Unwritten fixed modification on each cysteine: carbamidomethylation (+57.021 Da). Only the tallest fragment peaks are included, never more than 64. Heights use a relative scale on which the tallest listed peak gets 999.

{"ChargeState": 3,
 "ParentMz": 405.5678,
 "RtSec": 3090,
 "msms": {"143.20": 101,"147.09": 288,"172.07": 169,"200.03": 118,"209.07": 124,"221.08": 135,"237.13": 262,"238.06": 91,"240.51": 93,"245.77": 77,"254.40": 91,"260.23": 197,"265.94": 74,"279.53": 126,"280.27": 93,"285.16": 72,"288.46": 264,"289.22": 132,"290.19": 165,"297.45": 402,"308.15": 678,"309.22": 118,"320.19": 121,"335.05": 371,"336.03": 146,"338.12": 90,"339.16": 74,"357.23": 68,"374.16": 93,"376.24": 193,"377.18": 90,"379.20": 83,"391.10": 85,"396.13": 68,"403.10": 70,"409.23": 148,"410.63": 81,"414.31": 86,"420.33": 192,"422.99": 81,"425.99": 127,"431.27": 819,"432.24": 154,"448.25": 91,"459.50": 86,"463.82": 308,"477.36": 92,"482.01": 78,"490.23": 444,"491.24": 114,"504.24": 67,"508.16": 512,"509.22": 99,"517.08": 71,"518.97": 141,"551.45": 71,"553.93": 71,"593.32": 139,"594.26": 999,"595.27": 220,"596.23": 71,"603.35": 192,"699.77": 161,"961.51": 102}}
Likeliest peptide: GIHVTIYGNLK - firm, 99%
Formula: C56H91N15O15; Error: -0.3 ppm; Intensity explained: 51%; Bond coverage: 7 of 10; Source protein: N-acetyl-gamma-glutamyl-phosphate reductase (argC, D6GTX7); Protein positions: 244-254; Protein's organism: Filifactor alocis; Order not fixed by the main ion series: G1-H3, V4-T5
Fragment annotation: 147.09 y1 | 260.23 y2 | 374.16 y3 | 431.27 y4 | 594.26 y5 | 297.45 y5(2+) | 308.15 b3 | 508.16 b5 | 357.23 y3-NH3 | 290.19 b3-H2O | 490.23 b5-H2O | 245.77 b5-H2O(2+) | 603.35 b6-H2O | 143.20 a2 | 379.20 a4 | 432.24 y4 13C | 491.24 b5-H2O 13C | 509.22 b5 13C | 595.27 y5 13C

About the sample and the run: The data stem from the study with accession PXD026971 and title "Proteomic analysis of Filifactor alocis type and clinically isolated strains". Sample: Filifactor alocis. Recorded for this sample: material: cells; medium: fastidious anaerobe agar; time: 3 days; extract: tryptic digest (PreOmics iST). The digestion used trypsin. The fragmentation method was HCD, and the measurements were made on Orbitrap Fusion. Fragment tolerance: 0.5 m/z.